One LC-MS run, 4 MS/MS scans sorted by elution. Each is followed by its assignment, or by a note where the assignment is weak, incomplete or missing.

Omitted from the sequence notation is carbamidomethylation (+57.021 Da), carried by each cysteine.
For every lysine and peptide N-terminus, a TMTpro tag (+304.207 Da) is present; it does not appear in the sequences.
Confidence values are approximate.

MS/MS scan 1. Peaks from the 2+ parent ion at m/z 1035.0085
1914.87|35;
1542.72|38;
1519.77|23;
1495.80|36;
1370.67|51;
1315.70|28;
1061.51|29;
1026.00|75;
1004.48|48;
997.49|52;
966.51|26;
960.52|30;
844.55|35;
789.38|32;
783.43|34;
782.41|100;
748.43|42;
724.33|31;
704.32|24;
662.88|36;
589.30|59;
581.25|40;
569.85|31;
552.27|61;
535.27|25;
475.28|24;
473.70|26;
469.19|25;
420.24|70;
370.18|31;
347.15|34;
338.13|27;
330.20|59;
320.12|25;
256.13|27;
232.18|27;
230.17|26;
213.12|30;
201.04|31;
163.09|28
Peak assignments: -
Potential peptides: no peptide assigned

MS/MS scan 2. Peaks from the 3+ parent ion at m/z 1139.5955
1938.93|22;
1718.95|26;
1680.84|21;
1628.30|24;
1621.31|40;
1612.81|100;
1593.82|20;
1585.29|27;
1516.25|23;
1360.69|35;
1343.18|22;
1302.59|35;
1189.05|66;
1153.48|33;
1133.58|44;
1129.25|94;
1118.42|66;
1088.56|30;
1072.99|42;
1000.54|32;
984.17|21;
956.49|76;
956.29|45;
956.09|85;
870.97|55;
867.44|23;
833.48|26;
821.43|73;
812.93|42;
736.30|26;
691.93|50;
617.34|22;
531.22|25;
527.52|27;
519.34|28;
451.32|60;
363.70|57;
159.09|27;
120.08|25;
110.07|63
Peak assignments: -
Potential peptides: unknown

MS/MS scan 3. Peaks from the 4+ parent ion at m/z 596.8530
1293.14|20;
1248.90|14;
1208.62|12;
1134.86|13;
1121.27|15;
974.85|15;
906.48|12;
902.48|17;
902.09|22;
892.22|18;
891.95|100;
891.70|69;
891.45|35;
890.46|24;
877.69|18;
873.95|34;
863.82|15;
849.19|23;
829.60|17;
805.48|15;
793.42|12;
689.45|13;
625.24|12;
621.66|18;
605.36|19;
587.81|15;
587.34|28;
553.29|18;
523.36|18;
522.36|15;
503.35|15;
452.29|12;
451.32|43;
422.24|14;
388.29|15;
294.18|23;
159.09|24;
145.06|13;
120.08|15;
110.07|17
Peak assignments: -
Potential peptides: no peptide assigned

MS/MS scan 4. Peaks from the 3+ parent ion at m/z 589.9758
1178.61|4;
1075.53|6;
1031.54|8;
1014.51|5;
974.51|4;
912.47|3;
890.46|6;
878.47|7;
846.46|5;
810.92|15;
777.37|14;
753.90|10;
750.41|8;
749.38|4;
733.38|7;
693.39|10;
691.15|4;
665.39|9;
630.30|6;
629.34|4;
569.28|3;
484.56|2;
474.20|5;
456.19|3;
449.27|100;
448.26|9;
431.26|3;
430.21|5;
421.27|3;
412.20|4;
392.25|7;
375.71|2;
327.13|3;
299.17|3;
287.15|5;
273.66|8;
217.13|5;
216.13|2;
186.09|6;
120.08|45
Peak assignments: -
Potential peptides: no peptide assigned

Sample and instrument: Sampled organism(s): Homo sapiens. Recorded for this sample: run type: fraction series; material: spinal cord tissue; extract: high-pH reversed-phase peptide fraction; fraction: 43. Proteins were proteolysed with trypsin. Acquisition: HCD on Orbitrap Astral.